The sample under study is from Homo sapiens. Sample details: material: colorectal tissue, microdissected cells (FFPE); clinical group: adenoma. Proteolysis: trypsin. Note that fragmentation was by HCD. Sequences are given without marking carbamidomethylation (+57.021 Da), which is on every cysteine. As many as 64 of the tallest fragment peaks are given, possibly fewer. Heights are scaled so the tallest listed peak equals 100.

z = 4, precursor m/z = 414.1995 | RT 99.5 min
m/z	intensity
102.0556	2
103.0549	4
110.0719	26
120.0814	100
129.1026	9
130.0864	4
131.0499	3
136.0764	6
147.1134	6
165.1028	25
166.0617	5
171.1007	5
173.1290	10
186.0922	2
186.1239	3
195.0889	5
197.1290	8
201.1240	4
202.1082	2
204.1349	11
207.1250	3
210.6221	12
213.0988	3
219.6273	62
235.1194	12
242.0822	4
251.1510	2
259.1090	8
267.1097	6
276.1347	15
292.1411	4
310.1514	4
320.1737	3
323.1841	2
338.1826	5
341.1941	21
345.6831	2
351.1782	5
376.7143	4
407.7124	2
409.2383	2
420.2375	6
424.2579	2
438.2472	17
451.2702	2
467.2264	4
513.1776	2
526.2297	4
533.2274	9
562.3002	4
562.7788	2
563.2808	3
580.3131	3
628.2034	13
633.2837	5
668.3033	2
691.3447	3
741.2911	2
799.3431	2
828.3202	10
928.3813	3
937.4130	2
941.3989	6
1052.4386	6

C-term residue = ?
K (lysine).

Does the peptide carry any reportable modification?
No modifications to list.

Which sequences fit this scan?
{"FQLSIHEMDDPHGK": 0.99}

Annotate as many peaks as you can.
ion	m/z
imm(E)	102.06
imm(H)	110.07
imm(F)	120.08
y1-H2O	129.10
y1-NH3	130.09
y1	147.11
y3^2	171.10
internal LS-CO	173.13
y2-H2O	186.12
internal HG	195.09
internal LS	201.12
y2	204.13
internal PH-CO	207.13
y4^2	219.63
internal PH	235.12
internal IH	251.15
b2-NH3	259.11
internal HE	267.11
b2	276.13
internal PHG	292.14
internal SIH-H2O	320.17
y3-H2O	323.18
internal SIH	338.18
y3	341.19
y4-H2O	420.24
y4	438.25
internal LSIH	451.27
internal SIHE	467.23
internal HEMD	513.18
y9^2	533.23
y11^2	633.28
y6	668.30
y7	799.34
y8	928.38

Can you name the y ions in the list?
y1, y2, y3, y4, y6, y7, y8, y9 and y11.

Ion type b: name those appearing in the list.
b2.

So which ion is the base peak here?
At m/z 120.0814 the ion is imm(F), which denotes the immonium ion of phenylalanine.

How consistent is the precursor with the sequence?
The deviation from the calculated m/z of 414.1977 is +4.3 ppm.